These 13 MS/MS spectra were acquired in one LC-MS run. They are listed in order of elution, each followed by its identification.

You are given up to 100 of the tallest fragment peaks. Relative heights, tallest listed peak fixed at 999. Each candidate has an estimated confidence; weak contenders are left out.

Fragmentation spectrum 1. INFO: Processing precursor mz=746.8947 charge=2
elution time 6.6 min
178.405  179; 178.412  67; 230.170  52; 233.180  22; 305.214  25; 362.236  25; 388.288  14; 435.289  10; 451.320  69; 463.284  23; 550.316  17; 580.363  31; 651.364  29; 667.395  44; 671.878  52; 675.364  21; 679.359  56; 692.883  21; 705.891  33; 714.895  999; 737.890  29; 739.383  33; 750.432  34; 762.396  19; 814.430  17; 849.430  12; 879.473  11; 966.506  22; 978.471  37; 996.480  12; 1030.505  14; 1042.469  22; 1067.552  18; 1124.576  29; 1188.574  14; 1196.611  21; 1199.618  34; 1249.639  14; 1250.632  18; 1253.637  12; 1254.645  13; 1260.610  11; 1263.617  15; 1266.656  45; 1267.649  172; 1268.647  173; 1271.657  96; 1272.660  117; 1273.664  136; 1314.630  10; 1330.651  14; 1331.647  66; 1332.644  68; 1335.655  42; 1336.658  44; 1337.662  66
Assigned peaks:
305.214 → tag ion
362.236 → b1
435.289 → a2
451.320 → y1
463.284 → b2
550.316 → b3
580.363 → y2
651.364 → a4
667.395 → y3
679.359 → b4
714.895 → p-CH4SO^2
737.890 → p-H2O^2
750.432 → y4-CH4SO
762.396 → b5-CH4SO
814.430 → y4
849.430 → b6-CH4SO
879.473 → y5-CH4SO
966.506 → y6-CH4SO
978.471 → b7-CH4SO
1030.505 → y6
1042.469 → b7
1067.552 → y7-CH4SO
Best candidate: (+304.21)-GTSEM(+15.99)SEK(+304.21), strong, 90%
PTMs: a TMTpro tag on the N-terminus, oxidation on M5 and a TMTpro tag on K8
Error: +0.8 ppm
Precursor neutral mass: 1491.775 Da

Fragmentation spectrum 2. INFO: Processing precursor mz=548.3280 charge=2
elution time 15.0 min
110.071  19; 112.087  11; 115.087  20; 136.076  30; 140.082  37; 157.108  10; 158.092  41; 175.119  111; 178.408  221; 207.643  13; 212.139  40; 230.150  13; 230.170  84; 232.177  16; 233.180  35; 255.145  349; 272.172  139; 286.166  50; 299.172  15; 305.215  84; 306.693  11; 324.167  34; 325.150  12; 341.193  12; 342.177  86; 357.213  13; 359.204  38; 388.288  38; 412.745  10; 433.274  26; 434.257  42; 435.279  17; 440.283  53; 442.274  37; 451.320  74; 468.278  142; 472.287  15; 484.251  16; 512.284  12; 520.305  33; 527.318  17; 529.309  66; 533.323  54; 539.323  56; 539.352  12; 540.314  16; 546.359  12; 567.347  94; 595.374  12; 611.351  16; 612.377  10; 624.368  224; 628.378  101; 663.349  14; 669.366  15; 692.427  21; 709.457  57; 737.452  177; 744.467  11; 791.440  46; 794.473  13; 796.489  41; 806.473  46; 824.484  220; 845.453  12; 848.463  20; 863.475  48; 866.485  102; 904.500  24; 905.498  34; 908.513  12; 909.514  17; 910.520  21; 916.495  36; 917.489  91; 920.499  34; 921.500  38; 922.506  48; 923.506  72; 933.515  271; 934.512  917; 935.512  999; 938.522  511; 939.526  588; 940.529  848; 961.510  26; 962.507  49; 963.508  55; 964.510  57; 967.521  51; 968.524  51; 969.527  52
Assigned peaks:
112.087 → imm R-NH3
136.076 → imm Y
157.108 → y1-H2O
158.092 → y1-NH3
175.119 → y1
255.145 → y2-NH3
272.172 → y2
305.215 → tag ion
341.193 → y3-H2O
342.177 → y3-NH3
357.213 → internal VGLS
359.204 → y3
440.283 → a1
468.278 → b1
472.287 → y4
512.284 → y5-NH3
529.309 → y5
539.323 → p-H2O^2
539.352 → a2
567.347 → b2
611.351 → y6-NH3
624.368 → b3
628.378 → y6
709.457 → a4
737.452 → b4
796.489 → a5
806.473 → b5-H2O
824.484 → b5
Best candidate: (+304.21)-YVGLSPR, very strong, 99%
PTMs: a TMTpro tag on the N-terminus
Error: +0.5 ppm
Precursor neutral mass: 1094.641 Da

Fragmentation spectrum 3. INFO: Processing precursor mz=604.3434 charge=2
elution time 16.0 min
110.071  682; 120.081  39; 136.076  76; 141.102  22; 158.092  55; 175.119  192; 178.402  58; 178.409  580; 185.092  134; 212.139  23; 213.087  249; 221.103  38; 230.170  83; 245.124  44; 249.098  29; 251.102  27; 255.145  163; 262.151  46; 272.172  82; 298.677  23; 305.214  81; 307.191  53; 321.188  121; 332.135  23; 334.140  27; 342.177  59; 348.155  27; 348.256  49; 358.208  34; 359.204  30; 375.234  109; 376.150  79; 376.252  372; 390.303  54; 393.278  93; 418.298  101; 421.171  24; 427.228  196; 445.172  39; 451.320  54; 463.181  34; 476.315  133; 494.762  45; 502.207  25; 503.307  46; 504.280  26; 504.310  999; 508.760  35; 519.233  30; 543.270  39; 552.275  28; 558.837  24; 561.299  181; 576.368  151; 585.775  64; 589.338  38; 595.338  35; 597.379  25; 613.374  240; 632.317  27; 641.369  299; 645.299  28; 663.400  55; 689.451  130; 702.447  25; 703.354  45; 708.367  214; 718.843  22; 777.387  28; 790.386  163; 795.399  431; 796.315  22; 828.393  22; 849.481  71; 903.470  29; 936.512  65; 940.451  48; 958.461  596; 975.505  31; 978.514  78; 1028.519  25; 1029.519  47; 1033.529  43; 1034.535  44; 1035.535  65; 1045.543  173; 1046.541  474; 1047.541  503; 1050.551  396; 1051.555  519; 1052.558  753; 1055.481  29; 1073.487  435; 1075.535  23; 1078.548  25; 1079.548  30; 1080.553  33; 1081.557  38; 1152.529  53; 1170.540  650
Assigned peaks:
158.092 → y1-NH3
175.119 → y1
255.145 → y2-NH3
272.172 → y2
305.214 → tag ion
342.177 → y3-NH3
359.204 → y3
390.303 → a1
418.298 → b1
502.207 → y4-NH3
519.233 → y4
576.368 → b3
595.338 → p-H2O^2
632.317 → y5
689.451 → b4
703.354 → y6
790.386 → y7
849.481 → b5
936.512 → b6
Best candidate: (+304.21)-ISAIC(+57.02)SPR, strong, 90%
PTMs: a TMTpro tag on the N-terminus and carbamidomethylation on C5
Error: +0.6 ppm
Precursor neutral mass: 1206.672 Da
Probable second peptide in the scan: (+304.21)-AQHPDYSFGELSR, charge 3, m/z 604.31; its peaks: y2 262.151, y3 375.234, y4 504.280, b2 504.310, y5 561.299, b3 641.369, y6 708.367, y7 795.399, y8 958.461, y9 1073.487, y10 1170.540

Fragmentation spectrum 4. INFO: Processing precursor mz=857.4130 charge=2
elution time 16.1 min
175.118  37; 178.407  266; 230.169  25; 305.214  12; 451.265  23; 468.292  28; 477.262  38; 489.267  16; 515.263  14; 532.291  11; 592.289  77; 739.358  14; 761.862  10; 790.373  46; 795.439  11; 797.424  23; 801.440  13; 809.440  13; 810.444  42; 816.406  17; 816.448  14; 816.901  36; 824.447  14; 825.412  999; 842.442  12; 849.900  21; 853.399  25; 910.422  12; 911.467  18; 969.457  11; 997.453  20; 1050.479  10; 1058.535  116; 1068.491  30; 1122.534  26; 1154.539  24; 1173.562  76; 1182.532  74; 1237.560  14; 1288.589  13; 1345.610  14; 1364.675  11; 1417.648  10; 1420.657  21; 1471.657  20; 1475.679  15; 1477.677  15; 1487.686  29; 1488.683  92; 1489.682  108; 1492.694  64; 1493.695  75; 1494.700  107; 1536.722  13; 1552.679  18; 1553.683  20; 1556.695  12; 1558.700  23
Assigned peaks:
175.118 → y1
305.214 → tag ion
468.292 → y4-CH4SO
477.262 → b2
515.263 → y4-NH3
532.291 → y4
592.289 → b3
739.358 → b4
797.424 → y8-CH4SO
825.412 → p-CH4SO^2
853.399 → b5
910.422 → b6
911.467 → y9-CH4SO
969.457 → a7
997.453 → b7
1050.479 → b8-H2O
1058.535 → y10-CH4SO
1068.491 → b8
1122.534 → y10
1154.539 → a9
1173.562 → y11-CH4SO
1182.532 → b9
1237.560 → y11
1288.589 → y12-CH4SO
Best candidate: (+304.21)-GDDFNGSANPLM(+15.99)R, strong, 90%
PTMs: a TMTpro tag on the N-terminus and oxidation on M12
Error: +0.1 ppm
Precursor neutral mass: 1712.811 Da

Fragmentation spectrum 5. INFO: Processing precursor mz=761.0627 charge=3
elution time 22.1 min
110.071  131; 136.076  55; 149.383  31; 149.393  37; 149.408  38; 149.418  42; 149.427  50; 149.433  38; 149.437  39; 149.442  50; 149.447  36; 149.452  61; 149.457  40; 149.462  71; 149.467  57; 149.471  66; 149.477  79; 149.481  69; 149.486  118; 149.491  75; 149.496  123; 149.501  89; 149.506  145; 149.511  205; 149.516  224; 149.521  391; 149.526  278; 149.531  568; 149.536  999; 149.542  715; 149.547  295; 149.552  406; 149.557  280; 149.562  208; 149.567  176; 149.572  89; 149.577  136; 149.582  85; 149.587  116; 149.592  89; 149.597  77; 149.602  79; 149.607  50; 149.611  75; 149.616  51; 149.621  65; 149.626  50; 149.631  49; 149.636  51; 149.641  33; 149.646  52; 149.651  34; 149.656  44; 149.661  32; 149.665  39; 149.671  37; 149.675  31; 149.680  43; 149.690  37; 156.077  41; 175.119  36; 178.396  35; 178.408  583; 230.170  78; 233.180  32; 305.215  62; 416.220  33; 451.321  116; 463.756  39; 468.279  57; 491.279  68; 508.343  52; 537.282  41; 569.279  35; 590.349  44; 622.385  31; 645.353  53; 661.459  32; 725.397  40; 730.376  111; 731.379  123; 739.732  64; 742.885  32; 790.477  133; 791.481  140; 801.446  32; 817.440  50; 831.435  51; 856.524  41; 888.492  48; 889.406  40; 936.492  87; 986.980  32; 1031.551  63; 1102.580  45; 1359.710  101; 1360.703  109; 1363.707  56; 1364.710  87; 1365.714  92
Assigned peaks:
110.071 → imm H
305.215 → tag ion
451.321 → y1
491.279 → b2
508.343 → y2
537.282 → y8-CH4SO^2
569.279 → y8^2
645.353 → b4
725.397 → y4
739.732 → p-CH4SO^3
831.435 → b5
936.492 → y7-CH4SO
1031.551 → b7
Best candidate: (+304.21)-GEPGWVTIHGM(+15.99)AGC(+57.02)GK(+304.21), strong, 90%
PTMs: a TMTpro tag on the N-terminus, oxidation on M11, carbamidomethylation on C14 and a TMTpro tag on K16
Error: +1.0 ppm
Precursor neutral mass: 2280.166 Da

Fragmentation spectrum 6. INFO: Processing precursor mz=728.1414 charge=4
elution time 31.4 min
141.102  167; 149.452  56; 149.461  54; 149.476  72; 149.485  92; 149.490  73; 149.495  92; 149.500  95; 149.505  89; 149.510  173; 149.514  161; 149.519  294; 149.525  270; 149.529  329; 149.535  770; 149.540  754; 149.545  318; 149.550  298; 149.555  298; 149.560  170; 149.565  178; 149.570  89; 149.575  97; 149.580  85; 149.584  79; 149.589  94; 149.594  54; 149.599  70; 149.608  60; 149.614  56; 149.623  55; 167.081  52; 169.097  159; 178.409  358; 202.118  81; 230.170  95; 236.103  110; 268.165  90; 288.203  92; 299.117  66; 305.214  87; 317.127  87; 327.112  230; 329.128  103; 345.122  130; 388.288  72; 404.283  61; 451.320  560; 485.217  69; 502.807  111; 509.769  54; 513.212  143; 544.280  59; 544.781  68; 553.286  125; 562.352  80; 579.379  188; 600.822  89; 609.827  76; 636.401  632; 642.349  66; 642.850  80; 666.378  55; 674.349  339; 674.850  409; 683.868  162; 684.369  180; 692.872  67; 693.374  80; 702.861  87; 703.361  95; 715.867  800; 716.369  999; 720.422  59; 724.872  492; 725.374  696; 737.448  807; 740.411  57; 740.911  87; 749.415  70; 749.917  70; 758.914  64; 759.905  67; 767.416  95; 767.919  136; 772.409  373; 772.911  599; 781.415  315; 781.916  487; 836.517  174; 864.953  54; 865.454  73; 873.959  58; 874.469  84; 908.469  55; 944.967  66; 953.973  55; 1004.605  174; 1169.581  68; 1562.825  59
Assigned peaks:
268.165 → internal PAV
305.214 → tag ion
327.112 → internal PSC(+57.02)-H2O
329.128 → internal C(+57.02)PA
345.122 → internal PSC(+57.02)
404.283 → b1
451.320 → y1
502.807 → y7^2
509.769 → b7^2
513.212 → internal PSC(+57.02)PA
544.280 → b8-H2O^2
544.781 → b8-H2O^2 isotope
553.286 → b8^2
562.352 → y2-NH3
579.379 → y2
600.822 → b9-H2O^2
609.827 → b9^2
636.401 → y3
674.349 → b10^2
674.850 → b10^2 isotope
715.867 → b11-H2O^2
716.369 → b11-H2O^2 isotope
720.422 → y4-NH3
724.872 → b11^2
725.374 → b11^2 isotope
737.448 → y4
772.409 → b12-H2O^2
772.911 → b12-H2O^2 isotope
781.415 → b12^2
781.916 → b12^2 isotope
836.517 → y5
1004.605 → y7
Best candidate: (+304.21)-VSM(+15.99)VHGSSLETLPSC(+57.02)PAVTGQK(+304.21), very strong, 99%
PTMs: a TMTpro tag on the N-terminus, oxidation on M3, carbamidomethylation on C15 and a TMTpro tag on K22
Error: +2.8 ppm
Precursor neutral mass: 2908.536 Da

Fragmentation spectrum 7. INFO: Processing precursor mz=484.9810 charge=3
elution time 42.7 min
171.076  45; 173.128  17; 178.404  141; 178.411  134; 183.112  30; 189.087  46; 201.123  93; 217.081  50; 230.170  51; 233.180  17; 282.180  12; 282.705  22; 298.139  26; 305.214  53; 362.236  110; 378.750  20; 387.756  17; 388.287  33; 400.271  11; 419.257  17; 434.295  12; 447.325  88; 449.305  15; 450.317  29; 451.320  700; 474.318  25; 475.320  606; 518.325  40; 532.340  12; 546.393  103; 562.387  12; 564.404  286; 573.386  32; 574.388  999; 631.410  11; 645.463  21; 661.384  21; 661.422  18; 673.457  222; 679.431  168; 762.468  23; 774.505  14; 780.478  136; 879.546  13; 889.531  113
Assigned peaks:
173.128 → internal VT-CO
183.112 → internal VT-H2O
189.087 → internal TD-CO
201.123 → internal VT
217.081 → internal TD
282.705 → y2^2
305.214 → tag ion
362.236 → b1
434.295 → y1-NH3
447.325 → a2
451.320 → y1
475.320 → b2
546.393 → a3
564.404 → y2
574.388 → b3
645.463 → a4
661.422 → y3-H2O
673.457 → b4
679.431 → y3
762.468 → y4-H2O
774.505 → b5
780.478 → y4
879.546 → y5
889.531 → b6
Best candidate: (+304.21)-GLVVTDLK(+304.21), very strong, 99%
PTMs: a TMTpro tag on the N-terminus and a TMTpro tag on K8
Error: +0.2 ppm
Precursor neutral mass: 1451.921 Da

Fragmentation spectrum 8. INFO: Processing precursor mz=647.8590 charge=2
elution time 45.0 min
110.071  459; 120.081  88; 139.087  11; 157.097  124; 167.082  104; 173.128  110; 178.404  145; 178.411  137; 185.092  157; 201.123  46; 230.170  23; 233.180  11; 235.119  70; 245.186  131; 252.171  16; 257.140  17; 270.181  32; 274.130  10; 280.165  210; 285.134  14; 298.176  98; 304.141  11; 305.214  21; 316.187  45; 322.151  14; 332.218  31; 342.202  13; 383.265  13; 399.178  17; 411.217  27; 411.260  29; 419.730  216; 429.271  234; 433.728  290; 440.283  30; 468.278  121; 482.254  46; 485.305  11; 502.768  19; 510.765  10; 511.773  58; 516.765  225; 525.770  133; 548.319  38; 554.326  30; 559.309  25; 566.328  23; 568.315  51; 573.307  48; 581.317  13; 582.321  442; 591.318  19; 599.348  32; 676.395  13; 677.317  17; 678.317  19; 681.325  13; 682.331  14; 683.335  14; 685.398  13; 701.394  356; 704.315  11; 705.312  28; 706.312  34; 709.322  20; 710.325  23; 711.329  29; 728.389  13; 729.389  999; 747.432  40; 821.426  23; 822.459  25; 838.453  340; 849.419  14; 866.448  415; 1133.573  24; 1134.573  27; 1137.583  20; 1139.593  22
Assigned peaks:
110.071 → imm H
120.081 → imm F
157.097 → internal PS-CO
167.082 → internal PS-H2O
173.128 → internal SL-CO
185.092 → internal PS
201.123 → internal SL
235.119 → internal HP
245.186 → y2
257.140 → internal FH-CO
280.165 → internal PSL-H2O
285.134 → internal FH
298.176 → internal PSL
304.141 → internal HPS-H2O
305.214 → tag ion
322.151 → internal HPS
332.218 → y3
399.178 → internal NFH
411.260 → y4-H2O
429.271 → y4
433.728 → b4^2
440.283 → a1
468.278 → b1
482.254 → b5^2
516.765 → b6-H2O^2
525.770 → b6^2
548.319 → y5-H2O
554.326 → a2
566.328 → y5
573.307 → b7-H2O^2
582.321 → b2
701.394 → a3
729.389 → b3
838.453 → a4
849.419 → b4-NH3
866.448 → b4
Best candidate: (+304.21)-YNFHPSLL, very strong, 99%
PTMs: a TMTpro tag on the N-terminus
Error: -0.6 ppm
Precursor neutral mass: 1293.703 Da

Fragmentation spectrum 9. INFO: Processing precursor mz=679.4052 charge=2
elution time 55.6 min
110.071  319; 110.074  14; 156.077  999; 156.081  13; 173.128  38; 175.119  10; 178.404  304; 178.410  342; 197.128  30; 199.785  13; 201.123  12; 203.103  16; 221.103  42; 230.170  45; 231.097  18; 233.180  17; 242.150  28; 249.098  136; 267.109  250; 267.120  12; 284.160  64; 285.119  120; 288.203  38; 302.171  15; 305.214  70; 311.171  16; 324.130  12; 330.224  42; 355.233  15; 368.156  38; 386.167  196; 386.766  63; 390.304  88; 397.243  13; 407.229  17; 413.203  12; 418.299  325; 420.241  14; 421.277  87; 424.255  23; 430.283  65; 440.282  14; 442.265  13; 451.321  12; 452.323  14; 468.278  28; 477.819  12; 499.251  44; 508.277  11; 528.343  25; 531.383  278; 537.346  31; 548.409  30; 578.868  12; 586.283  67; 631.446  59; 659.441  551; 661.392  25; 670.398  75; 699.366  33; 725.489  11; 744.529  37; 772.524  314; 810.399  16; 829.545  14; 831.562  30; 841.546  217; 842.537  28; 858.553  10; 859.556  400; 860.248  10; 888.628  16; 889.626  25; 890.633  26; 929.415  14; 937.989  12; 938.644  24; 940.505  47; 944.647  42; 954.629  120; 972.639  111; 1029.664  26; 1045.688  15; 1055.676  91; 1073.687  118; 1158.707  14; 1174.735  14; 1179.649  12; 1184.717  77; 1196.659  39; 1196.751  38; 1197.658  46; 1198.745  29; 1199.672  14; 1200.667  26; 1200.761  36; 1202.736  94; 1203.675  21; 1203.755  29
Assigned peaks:
110.071 → imm H
156.077 → y1
173.128 → internal LS-CO
201.123 → internal LS
203.103 → internal TE-CO
231.097 → internal TE
242.150 → internal LQ
267.109 → y2-H2O
284.160 → internal SLT-H2O
285.119 → y2
302.171 → internal SLT
305.214 → tag ion
355.233 → internal LQL
368.156 → y3-H2O
386.167 → y3
390.304 → a1
418.299 → b1
442.265 → internal LQLS
499.251 → y4
531.383 → b2
586.283 → y5
631.446 → a3
659.441 → b3
670.398 → p-H2O^2
699.366 → y6
744.529 → a4
772.524 → b4
810.399 → y7-NH3
831.562 → a5
841.546 → b5-H2O
842.537 → b5-NH3
859.556 → b5
940.505 → y8
944.647 → a6
954.629 → b6-H2O
972.639 → b6
1045.688 → a7
1055.676 → b7-H2O
1073.687 → b7
1174.735 → a8
1184.717 → b8-H2O
1202.736 → b8
Best candidate: (+304.21)-ILQLSLTEH, very strong, 99%
PTMs: a TMTpro tag on the N-terminus
Error: +1.5 ppm
Precursor neutral mass: 1356.796 Da

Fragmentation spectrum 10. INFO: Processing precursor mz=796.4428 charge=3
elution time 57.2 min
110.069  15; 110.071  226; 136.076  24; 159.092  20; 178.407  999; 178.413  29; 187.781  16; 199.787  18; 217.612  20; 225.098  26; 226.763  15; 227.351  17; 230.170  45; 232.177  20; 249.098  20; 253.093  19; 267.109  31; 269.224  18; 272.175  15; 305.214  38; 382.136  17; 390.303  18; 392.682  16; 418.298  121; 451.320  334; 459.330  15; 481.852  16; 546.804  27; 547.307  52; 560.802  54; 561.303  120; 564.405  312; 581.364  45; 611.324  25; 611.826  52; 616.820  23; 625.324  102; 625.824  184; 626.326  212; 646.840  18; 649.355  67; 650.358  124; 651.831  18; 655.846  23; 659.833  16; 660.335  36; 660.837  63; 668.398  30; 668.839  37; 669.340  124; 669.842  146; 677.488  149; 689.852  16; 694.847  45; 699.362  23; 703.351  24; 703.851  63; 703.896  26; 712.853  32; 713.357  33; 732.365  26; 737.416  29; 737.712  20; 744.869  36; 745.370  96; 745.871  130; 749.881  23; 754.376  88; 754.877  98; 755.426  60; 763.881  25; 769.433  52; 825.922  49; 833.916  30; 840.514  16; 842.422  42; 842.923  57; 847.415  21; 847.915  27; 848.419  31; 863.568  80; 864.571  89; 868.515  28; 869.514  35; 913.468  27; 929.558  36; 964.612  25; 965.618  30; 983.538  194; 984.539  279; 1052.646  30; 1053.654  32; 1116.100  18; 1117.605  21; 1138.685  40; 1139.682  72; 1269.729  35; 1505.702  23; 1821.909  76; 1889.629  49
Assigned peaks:
110.071 → imm H
136.076 → imm Y
159.092 → imm W
305.214 → tag ion
382.136 → internal DHE
390.303 → a1
418.298 → b1
451.320 → y1
560.802 → b7^2
564.405 → y2
581.364 → b2
625.324 → b8^2
659.833 → b9-H2O^2
668.398 → b3
668.839 → b9^2
677.488 → y3
703.351 → b10-H2O^2
737.416 → b4-H2O
755.426 → b4
840.514 → a5
863.568 → y4
868.515 → b5
964.612 → y5
965.618 → y5 isotope
983.538 → b6
1138.685 → y7
Best candidate: (+304.21)-LYSSIDHESSTWIIK(+304.21), very strong, 99%
PTMs: a TMTpro tag on the N-terminus and a TMTpro tag on K15
Error: +1.5 ppm
Precursor neutral mass: 2386.307 Da

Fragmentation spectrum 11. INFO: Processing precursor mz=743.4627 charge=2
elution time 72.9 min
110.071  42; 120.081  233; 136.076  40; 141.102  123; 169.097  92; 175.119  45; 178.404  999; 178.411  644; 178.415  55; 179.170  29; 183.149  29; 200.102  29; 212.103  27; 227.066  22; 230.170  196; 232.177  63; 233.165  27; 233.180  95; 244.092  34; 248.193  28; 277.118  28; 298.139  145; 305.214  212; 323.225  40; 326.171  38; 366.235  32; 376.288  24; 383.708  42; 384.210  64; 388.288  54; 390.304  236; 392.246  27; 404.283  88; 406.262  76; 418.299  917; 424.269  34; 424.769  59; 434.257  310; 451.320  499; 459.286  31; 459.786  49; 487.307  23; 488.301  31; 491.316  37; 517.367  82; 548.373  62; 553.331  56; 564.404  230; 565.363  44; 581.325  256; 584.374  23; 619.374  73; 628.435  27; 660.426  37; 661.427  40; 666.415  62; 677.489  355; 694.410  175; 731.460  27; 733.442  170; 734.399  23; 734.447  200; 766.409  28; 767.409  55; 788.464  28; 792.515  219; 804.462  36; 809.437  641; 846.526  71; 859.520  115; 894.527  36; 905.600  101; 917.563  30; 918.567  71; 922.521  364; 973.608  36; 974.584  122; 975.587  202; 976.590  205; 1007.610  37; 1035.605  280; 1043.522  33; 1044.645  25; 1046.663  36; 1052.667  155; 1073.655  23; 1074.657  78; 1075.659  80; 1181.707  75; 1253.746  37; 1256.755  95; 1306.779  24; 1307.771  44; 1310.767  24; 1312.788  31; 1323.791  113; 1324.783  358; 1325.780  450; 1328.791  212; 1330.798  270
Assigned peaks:
120.081 → imm F
305.214 → tag ion
406.262 → a1
434.257 → b1
451.320 → y1
553.331 → a2
564.404 → y2
581.325 → b2
666.415 → a3
677.489 → y3
694.410 → b3
792.515 → y4
809.437 → b4
894.527 → a5
905.600 → y5
922.521 → b5
1007.610 → a6
1035.605 → b6
1052.667 → y6
Best candidate: (+304.21)-EFIDLLK(+304.21), very strong, 99%
PTMs: a TMTpro tag on the N-terminus and a TMTpro tag on K7
Error: +0.6 ppm
Precursor neutral mass: 1484.911 Da

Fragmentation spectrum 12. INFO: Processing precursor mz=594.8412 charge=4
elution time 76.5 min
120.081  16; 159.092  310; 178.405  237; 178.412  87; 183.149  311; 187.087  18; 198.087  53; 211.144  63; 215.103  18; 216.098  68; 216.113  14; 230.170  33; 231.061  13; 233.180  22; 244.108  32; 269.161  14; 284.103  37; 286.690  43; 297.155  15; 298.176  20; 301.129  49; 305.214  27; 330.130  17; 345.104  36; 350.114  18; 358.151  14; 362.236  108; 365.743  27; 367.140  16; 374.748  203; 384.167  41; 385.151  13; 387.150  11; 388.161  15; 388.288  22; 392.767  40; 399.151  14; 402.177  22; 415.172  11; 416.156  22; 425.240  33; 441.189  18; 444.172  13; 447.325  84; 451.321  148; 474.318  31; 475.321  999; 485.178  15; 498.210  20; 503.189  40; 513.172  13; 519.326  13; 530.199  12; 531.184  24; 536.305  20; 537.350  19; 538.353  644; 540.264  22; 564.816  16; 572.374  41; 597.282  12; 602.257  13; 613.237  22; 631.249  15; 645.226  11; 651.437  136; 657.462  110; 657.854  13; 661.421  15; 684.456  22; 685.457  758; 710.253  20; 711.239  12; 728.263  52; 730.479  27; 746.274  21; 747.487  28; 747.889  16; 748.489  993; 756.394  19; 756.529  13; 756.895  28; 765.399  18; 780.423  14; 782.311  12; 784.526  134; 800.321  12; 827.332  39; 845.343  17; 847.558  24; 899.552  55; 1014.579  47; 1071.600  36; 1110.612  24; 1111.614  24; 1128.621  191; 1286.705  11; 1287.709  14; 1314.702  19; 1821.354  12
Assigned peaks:
159.092 → imm W
183.149 → internal LP-CO
198.087 → internal NT-H2O
211.144 → internal LP
215.103 → internal VD
216.098 → internal NT
216.113 → internal GW-CO
231.061 → internal DD
244.108 → internal GW
298.176 → internal TVP
301.129 → internal WN
305.214 → tag ion
330.130 → internal VDD
345.104 → internal DDGG
358.151 → internal GWN
362.236 → b1
365.743 → y4-H2O^2
374.748 → y4^2
384.167 → internal WNT-H2O
387.150 → internal VDDG
402.177 → internal WNT
415.172 → internal GGWN
416.156 → internal DGGW
425.240 → internal PLVD
447.325 → a2
451.321 → y1
475.321 → b2
538.353 → y2
540.264 → internal PLVDD
572.374 → b3
651.437 → y3
657.462 → a4
685.457 → b4
730.479 → y4-H2O
748.489 → y4
756.529 → a5
784.526 → b5
847.558 → y5
899.552 → b6
1014.579 → b7
1071.600 → b8
1110.612 → b9-H2O
1111.614 → b9-H2O isotope
1128.621 → b9
1286.705 → a10
1287.709 → a10 isotope
1314.702 → b10
Best candidate: (+304.21)-GLPLVDDGGWNTVPISK(+304.21), very strong, 99%
PTMs: a TMTpro tag on the N-terminus and a TMTpro tag on K17
Error: +0.5 ppm
Precursor neutral mass: 2375.336 Da

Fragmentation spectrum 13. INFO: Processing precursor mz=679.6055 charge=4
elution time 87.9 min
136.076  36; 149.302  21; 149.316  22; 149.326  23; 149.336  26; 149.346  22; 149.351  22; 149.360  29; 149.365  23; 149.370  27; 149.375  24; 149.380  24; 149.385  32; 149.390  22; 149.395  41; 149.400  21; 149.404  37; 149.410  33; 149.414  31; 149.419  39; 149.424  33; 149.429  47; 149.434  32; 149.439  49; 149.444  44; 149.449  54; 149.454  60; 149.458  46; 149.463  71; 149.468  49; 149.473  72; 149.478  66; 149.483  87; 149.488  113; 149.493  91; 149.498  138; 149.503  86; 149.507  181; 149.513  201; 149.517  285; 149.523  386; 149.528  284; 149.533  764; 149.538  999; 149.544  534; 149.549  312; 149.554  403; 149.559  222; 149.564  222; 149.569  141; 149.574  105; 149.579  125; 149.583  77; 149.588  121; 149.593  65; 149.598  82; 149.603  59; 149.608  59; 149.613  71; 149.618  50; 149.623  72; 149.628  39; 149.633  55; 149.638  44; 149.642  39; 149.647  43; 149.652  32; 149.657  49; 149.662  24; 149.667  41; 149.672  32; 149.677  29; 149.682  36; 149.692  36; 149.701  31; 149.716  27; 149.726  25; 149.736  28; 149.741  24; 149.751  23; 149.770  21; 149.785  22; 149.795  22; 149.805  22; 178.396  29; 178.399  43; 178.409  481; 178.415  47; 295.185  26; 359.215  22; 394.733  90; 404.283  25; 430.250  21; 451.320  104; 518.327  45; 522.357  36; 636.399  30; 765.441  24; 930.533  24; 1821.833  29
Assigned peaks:
136.076 → imm Y
404.283 → b1
451.320 → y1
518.327 → b2
522.357 → y2
636.399 → y3
765.441 → y4
930.533 → b7
Best candidate: (+304.21)-VNAQAAAYEYM(+15.99)AAYIENAK(+304.21), strong, 90%
PTMs: a TMTpro tag on the N-terminus, oxidation on M11 and a TMTpro tag on K19
Error: +2.1 ppm
Precursor neutral mass: 2714.393 Da

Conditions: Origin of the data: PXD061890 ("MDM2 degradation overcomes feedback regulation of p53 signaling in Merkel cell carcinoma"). The sample was obtained from Homo sapiens. Digestion enzyme: trypsin. Mass spectrometer Orbitrap Fusion Lumos, fragmentation HCD.